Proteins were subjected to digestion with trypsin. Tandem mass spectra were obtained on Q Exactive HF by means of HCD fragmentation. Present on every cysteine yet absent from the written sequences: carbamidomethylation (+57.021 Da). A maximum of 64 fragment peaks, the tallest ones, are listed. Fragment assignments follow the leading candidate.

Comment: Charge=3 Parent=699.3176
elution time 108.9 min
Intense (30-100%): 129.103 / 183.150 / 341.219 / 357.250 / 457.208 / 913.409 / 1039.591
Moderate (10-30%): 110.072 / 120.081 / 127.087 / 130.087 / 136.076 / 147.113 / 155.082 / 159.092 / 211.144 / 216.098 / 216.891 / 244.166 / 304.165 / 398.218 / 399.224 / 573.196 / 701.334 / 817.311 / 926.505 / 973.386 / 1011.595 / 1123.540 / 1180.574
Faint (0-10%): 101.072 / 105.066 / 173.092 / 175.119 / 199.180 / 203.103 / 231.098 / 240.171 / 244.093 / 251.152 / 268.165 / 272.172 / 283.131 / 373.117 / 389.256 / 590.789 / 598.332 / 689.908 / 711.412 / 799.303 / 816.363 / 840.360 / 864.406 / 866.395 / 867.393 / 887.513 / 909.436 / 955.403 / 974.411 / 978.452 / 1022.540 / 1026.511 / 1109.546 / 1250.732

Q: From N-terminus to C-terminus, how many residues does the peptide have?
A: Its length is 19 residues.

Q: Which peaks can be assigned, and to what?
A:
y1 +K 147.113
y2 +P 244.166
y3 +P 341.219
y6 +CAE 701.334
y7 +D 816.363
y8 +P 913.409
y8^2 457.208
y10 +PL 1123.540
y11 +G 1180.574
y11^2 590.789
b2 +SQ 216.098
b7 817.311
y1-H2O 129.103
y1-NH3 130.087
b7-H2O 799.303
b9-H2O 955.403
int. GP-CO 127.087
int. GP 155.082
int. PL-CO 183.150
int. PL 211.144
int. QD 244.093
int. GPL 268.165
int. PDC 373.117
int. PDCAE 573.196
imm Q 101.072
imm W 159.092

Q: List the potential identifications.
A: SQDQWDGVGPLPDCAEPPK [very high, 99%]
Probably co-isolated: RAQEILSQLPIK [z=2] - y3 357.250, b5 598.332, b6 711.412, b8 926.505, b9 1039.591